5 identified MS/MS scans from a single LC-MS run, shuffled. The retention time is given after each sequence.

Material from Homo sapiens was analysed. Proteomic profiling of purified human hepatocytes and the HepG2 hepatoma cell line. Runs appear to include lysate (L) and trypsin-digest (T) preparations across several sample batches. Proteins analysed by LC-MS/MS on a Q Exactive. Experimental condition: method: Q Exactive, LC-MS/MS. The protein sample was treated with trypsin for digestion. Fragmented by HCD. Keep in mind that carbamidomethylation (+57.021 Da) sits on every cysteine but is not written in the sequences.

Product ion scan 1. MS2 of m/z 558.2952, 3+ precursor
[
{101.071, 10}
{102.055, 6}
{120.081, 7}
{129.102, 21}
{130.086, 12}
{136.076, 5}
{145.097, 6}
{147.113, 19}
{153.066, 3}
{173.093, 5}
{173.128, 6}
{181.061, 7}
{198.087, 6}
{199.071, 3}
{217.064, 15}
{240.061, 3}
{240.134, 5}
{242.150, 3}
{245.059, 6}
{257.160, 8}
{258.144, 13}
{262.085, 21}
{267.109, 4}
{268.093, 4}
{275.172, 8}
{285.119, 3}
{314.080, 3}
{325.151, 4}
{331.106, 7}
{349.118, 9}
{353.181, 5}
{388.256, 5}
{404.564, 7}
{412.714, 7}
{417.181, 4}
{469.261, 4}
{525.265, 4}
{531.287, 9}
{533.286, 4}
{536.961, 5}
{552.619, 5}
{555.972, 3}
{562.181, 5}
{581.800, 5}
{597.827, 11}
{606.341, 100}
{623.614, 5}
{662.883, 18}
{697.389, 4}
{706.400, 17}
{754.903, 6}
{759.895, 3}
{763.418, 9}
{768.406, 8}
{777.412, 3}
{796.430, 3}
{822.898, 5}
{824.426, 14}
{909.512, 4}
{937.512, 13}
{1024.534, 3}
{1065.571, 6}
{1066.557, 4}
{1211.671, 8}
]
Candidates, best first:
#1 M[Oxidation]NSLPAERIQEIQK - confident
Fragment annotation: {"101.071": "imm. Q", "102.055": "imm. E", "129.102": "y1-H2O", "130.086": "y1-NH3", "147.113": "y1", "198.087": "b2-CH4SO", "242.150": "IQ internal", "245.059": "b2-NH3", "257.160": "y2-H2O", "258.144": "y2-NH3", "262.085": "b2", "275.172": "y2", "285.119": "b3-CH4SO", "331.106": "b3-H2O", "349.118": "b3", "388.256": "y3", "536.961": "parent-CH4SO^3", "552.619": "parent-NH3^3", "597.827": "y10-NH3^2", "606.341": "y10^2", "662.883": "y11^2", "697.389": "y12-H2O^2", "706.400": "y12^2", "754.903": "y13-NH3^2", "763.418": "y13^2", "1211.671": "y10"}
tR = 49.1 min

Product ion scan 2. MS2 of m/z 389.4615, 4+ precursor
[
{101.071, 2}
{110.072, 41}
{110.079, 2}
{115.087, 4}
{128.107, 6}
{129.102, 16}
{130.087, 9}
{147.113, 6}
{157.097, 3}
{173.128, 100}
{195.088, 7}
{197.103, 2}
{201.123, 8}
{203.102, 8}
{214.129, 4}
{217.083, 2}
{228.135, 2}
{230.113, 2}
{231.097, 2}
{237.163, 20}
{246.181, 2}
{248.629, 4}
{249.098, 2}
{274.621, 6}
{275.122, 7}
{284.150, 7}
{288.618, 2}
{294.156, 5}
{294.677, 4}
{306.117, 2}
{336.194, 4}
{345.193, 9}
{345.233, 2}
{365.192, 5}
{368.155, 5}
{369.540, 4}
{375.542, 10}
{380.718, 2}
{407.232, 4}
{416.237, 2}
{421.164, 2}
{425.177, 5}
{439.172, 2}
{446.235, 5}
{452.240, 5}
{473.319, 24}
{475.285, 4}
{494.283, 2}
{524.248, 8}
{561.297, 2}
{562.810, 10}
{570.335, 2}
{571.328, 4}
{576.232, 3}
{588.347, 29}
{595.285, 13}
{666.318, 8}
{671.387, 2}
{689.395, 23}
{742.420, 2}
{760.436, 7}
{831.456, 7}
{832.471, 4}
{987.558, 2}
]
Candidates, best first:
#1 SLTEHGVAATDGRLK - confident
Fragment annotation: {"110.072": "imm. H", "129.102": "y1-H2O", "130.087": "y1-NH3", "147.113": "y1", "157.097": "GV internal", "173.128": "a2", "195.088": "HG internal", "201.123": "b2", "203.102": "TE-CO internal", "214.129": "GR internal", "217.083": "TD internal", "228.135": "GVA internal", "231.097": "TE internal", "237.163": "y4^2", "294.156": "HGV internal", "294.677": "y5^2", "336.194": "y6-H2O^2", "365.192": "HGVA internal", "368.155": "TEH internal", "375.542": "y11^3", "380.718": "y7^2", "407.232": "y8-H2O^2", "416.237": "y8^2", "425.177": "TEHG internal", "452.240": "y13^3", "473.319": "y4", "494.283": "y10^2", "562.810": "y11^2", "570.335": "y5-H2O", "588.347": "y5", "671.387": "y6-H2O", "689.395": "y6", "742.420": "y7-H2O", "760.436": "y7", "987.558": "y10"}
tR = 19.4 min

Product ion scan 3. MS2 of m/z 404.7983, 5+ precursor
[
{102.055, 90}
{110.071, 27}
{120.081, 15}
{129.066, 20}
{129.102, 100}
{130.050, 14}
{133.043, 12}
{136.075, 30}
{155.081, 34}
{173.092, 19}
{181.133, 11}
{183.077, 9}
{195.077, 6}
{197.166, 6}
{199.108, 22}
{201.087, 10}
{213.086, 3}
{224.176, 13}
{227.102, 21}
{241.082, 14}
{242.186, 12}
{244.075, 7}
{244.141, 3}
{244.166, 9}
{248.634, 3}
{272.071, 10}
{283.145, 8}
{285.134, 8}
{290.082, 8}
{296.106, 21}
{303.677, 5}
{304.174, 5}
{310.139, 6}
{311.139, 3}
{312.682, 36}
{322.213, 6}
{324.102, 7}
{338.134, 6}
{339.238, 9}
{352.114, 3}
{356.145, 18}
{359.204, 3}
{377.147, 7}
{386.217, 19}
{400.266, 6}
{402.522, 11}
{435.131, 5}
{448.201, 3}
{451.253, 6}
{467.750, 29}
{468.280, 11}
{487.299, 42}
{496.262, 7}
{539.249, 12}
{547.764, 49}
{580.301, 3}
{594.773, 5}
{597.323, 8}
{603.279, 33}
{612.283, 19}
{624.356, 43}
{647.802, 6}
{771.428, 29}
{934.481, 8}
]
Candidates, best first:
#1 KLPEEEAECYFHSRPK - confident
Fragment annotation: {"102.055": "imm. E", "110.071": "imm. H", "120.081": "imm. F", "129.102": "y1-H2O", "133.043": "imm. C(cam)", "136.075": "imm. Y", "173.092": "EA-CO internal", "183.077": "EA-H2O internal", "199.108": "PE-CO internal", "201.087": "EA internal", "224.176": "b2-H2O", "227.102": "PE internal", "242.186": "b2", "244.141": "SR internal", "244.166": "y2", "272.071": "EC-H2O internal", "283.145": "YF-CO internal", "285.134": "FH internal", "290.082": "EC internal", "296.106": "CY-CO internal", "303.677": "y5-H2O^2", "311.139": "YF internal", "312.682": "y5^2", "322.213": "b3-NH3", "324.102": "CY internal", "338.134": "PEE-H2O internal", "339.238": "b3", "356.145": "PEE internal", "386.217": "y6^2", "400.266": "y3", "451.253": "b4-NH3", "467.750": "y7^2", "468.280": "b4", "487.299": "y4", "539.249": "y8-NH3^2", "547.764": "y8^2", "580.301": "b5-NH3", "597.323": "b5", "603.279": "y9-H2O^2", "612.283": "y9^2", "624.356": "y5", "647.802": "y10^2", "771.428": "y6", "934.481": "y7"}
tR = 56.2 min

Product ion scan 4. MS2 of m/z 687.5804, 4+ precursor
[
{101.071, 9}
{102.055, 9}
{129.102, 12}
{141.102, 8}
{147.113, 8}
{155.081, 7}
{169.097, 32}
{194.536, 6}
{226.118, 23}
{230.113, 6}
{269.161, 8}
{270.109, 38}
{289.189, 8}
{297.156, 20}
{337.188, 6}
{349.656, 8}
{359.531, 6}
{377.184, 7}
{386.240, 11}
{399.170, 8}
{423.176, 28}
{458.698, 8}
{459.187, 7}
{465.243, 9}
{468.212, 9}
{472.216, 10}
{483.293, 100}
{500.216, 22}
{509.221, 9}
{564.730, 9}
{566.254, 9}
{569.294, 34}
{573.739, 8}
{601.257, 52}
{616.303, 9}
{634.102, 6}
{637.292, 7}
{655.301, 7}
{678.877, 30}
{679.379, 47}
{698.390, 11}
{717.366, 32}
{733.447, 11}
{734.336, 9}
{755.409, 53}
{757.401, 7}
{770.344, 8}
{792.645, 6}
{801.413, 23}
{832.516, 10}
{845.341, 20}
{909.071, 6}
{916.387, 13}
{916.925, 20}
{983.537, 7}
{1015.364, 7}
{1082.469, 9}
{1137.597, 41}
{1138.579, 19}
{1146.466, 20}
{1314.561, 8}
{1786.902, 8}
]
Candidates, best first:
#1 DRAEEPM[Oxidation]ATEPAPAGAPGDLGSQPPAAK - confident
Fragment annotation: {"101.071": "imm. Q", "102.055": "imm. E", "129.102": "y1-H2O", "141.102": "PA-CO internal", "147.113": "y1", "155.081": "PG internal", "169.097": "PA internal", "226.118": "QP internal", "270.109": "PGD internal", "289.189": "y3", "297.156": "APAG internal", "337.188": "PAPA internal", "349.656": "b6^2", "386.240": "y4", "423.176": "b7^2", "458.698": "b8^2", "465.243": "PAPAGA internal", "472.216": "b4", "483.293": "y5", "500.216": "b9-H2O^2", "509.221": "b9^2", "564.730": "b10-H2O^2", "569.294": "y12^2", "573.739": "b10^2", "601.257": "b5", "698.390": "y7", "717.366": "y16^2", "755.409": "y8", "770.344": "b15^2", "801.413": "y18^2", "845.341": "b7", "916.387": "b8", "1082.469": "b10-CH4SO", "1137.597": "y12", "1146.466": "b10", "1314.561": "b12"}
tR = 54.5 min

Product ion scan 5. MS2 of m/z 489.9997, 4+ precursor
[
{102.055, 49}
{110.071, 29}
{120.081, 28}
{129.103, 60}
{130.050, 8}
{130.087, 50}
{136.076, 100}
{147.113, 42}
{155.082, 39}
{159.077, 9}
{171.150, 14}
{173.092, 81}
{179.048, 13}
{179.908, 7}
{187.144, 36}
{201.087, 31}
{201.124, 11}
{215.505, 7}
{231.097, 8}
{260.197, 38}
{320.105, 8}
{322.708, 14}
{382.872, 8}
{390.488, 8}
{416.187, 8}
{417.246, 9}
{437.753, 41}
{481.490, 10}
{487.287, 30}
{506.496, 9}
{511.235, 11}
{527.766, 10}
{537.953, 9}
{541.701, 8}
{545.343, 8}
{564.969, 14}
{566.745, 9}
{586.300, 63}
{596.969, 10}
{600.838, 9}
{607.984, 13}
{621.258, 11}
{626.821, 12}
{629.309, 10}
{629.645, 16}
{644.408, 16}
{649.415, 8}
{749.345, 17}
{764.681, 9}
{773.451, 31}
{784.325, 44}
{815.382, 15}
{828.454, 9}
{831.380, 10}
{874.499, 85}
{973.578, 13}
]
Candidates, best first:
#1 AEM[Oxidation]ERSTYVTEVRELK - confident
Fragment annotation: {"102.055": "imm. E", "129.103": "y1-H2O", "130.087": "y1-NH3", "136.076": "imm. Y", "147.113": "y1", "173.092": "a2", "201.087": "b2", "201.124": "VT internal", "231.097": "TE internal", "260.197": "y2", "322.708": "y5^2", "437.753": "y7^2", "487.287": "y8^2", "545.343": "y4", "586.300": "y14^3", "629.309": "y15^3", "629.645": "y15^3+i", "644.408": "y5", "773.451": "y6", "874.499": "y7"}
tR = 43.0 min